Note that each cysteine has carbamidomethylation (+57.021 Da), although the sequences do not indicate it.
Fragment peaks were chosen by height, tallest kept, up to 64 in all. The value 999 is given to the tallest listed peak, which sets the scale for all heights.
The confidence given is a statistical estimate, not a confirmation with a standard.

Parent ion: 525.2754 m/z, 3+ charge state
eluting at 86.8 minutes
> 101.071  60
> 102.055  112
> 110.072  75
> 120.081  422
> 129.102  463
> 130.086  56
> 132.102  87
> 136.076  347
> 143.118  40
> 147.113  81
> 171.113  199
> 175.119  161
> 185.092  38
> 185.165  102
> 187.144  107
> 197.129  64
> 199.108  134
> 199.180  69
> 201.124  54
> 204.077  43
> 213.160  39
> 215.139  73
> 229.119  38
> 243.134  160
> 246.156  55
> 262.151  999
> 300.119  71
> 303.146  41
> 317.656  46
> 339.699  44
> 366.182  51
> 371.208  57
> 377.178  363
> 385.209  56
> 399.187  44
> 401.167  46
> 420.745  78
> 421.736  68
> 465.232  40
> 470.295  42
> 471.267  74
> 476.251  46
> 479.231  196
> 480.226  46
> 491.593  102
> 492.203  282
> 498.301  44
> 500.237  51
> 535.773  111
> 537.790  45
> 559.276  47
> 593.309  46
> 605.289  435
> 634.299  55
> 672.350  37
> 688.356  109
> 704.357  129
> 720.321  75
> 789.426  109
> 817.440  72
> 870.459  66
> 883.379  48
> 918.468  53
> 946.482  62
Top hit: TPSDVKELVLDN[Deamidated]SR
Assignment confidence: secure, 99%
Precursor mass error: +3.1 ppm
Protein match: Acidic leucine-rich nuclear phosphoprotein 32 family member A (ANP32A, P39687)
Position in protein: 15-28
Measured neutral mass: 1572.804 Da
Order taken from the database: S3-D4
Peak assignments:
> 101.071  60 = ?
> 102.055  112 = immonium E
> 110.072  75 = ?
> 120.081  422 = ?
> 129.102  463 = ?
> 130.086  56 = ?
> 132.102  87 = ?
> 136.076  347 = ?
> 143.118  40 = ?
> 147.113  81 = ?
> 171.113  199 = a2
> 175.119  161 = y1
> 185.092  38 = PS internal
> 185.165  102 = LV-CO internal
> 187.144  107 = ?
> 197.129  64 = ?
> 199.108  134 = b2
> 199.180  69 = ?
> 201.124  54 = LD-CO internal
> 204.077  43 = ?
> 213.160  39 = LV internal
> 215.139  73 = EL-CO internal
> 229.119  38 = LD internal
> 243.134  160 = EL internal
> 246.156  55 = ?
> 262.151  999 = y2
> 300.119  71 = PSD internal
> 303.146  41 = y5²⁺
> 317.656  46 = ?
> 339.699  44 = ?
> 366.182  51 = ?
> 371.208  57 = ?
> 377.178  363 = y3
> 385.209  56 = ?
> 399.187  44 = PSDV internal
> 401.167  46 = b4
> 420.745  78 = ?
> 421.736  68 = ?
> 465.232  40 = y8-NH3²⁺
> 470.295  42 = VKEL internal
> 471.267  74 = ?
> 476.251  46 = ?
> 479.231  196 = ?
> 480.226  46 = ?
> 491.593  102 = y13³⁺
> 492.203  282 = y4
> 498.301  44 = ?
> 500.237  51 = b5
> 535.773  111 = ?
> 537.790  45 = y9²⁺
> 559.276  47 = ?
> 593.309  46 = ?
> 605.289  435 = y5
> 634.299  55 = ?
> 672.350  37 = ?
> 688.356  109 = y12²⁺
> 704.357  129 = y6
> 720.321  75 = ?
> 789.426  109 = ?
> 817.440  72 = y7
> 870.459  66 = b8
> 883.379  48 = ?
> 918.468  53 = ?
> 946.482  62 = y8

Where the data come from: The biological source of the sample is Homo sapiens. The sample: strain: primary erythroid progenitor (CFU-E) cells; material: whole cell lysate; clinical group: healthy donor; treatment: unstimulated, growth factor deprived; method: label-free LC-MS/MS, Q Exactive. enzyme=trypsin. MS2 fragmentation method: HCD.